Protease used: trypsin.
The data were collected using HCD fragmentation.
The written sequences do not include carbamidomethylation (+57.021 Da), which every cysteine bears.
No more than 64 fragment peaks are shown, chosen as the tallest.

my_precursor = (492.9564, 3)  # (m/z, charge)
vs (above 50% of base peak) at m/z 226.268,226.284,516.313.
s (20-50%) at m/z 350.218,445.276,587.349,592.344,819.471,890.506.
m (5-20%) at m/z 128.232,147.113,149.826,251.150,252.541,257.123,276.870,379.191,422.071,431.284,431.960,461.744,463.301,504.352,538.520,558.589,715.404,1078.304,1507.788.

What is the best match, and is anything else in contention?
LHVIELGGAAAGGAIK
Match probability: 0.99
Other contenders: none

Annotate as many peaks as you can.
147.113 y1
251.150 b2
257.123 internal-GGAA
350.218 b3
445.276 y5
463.301 b4
516.313 y6
587.349 y7
592.344 b5
715.404 y9
819.471 b8
890.506 b9

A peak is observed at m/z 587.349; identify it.
Ion y7 is the peak at m/z 587.349: the last 7 residues (AAGGAIK), charge 1+.